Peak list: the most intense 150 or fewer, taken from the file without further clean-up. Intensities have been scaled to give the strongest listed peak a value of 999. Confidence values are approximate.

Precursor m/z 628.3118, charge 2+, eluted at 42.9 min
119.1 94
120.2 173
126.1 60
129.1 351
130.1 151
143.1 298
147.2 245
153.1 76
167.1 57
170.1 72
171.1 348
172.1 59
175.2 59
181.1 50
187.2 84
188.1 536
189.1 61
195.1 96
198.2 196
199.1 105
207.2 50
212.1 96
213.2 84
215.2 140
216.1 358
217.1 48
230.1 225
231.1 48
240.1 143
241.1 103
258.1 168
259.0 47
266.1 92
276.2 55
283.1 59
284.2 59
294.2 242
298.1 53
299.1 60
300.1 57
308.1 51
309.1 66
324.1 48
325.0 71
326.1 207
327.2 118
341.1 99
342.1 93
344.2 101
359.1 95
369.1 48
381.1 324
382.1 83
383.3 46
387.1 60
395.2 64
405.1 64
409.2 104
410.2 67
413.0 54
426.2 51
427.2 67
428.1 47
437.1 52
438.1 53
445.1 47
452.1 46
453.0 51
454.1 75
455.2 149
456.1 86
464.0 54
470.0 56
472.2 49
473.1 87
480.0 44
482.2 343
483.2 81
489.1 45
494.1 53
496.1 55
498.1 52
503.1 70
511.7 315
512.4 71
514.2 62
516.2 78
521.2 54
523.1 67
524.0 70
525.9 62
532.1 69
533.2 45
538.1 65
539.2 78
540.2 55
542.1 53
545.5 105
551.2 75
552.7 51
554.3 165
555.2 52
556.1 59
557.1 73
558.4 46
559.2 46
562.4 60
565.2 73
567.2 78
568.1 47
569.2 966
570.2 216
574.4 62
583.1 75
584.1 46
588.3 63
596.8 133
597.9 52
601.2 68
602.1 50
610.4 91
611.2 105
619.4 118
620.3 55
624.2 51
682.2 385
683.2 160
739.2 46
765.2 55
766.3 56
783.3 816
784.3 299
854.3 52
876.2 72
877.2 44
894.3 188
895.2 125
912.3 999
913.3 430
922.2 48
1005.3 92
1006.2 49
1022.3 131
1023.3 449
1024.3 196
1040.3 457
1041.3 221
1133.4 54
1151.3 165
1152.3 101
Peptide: NTQETISTSFK
Confidence: firm
PTMs: none
Molecular formula: C53H86N14O21
Precursor mass error: -0.1 ppm
Intensity explained: 47%
Bond coverage: 9 of 10
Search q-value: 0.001
Source protein: Plasmodium RESA N-terminal domain-containing protein (PBANKA_1229000, A0A509AMG6)
Location: 941-951
Species: Plasmodium berghei
Observed mass: 1254.609 Da
Order not fixed by the main ion series: N1-T2
What each peak is: y8 at 912.3 | y5 at 569.2 | y7 at 783.3 | a2 at 188.1 | y9 at 1040.3 | y8 iso1 at 913.3 | y6 at 682.2 | b2 at 216.1 | y1-H2O at 129.1 | y4 at 482.2 | y3 at 381.1 | y7 iso1 at 784.3 | y1 at 147.2 | y2 at 294.2 | y9 iso1 at 1041.3 | y5 iso1 at 570.2 | b3-H2O at 326.1 | imm(F) at 120.2 | y6 iso1 at 683.2 | b4-H2O at 455.2 | y9-H2O at 1022.3 | precursor-H2O(2+) at 619.4 | b3 at 344.2 | b4 at 473.1 | y3 iso1 at 382.1 | y4 iso1 at 483.2 | y5-H2O at 551.2 | b5-NH3 at 557.1 | b5-H2O at 556.1 | y7-NH3 at 766.3 | a4 at 445.1

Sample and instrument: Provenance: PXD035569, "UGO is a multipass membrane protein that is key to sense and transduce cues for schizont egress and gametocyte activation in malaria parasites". Organism of origin: Plasmodium berghei ANKA. Sample details: strain: ANKA; material: purified gametocytes; extract: co-immunoprecipitation, on-bead trypsin digest. Proteins were digested with trypsin. Analysis was carried out on Orbitrap Fusion Lumos. Fragment masses are of low resolution, good to about 0.5 m/z.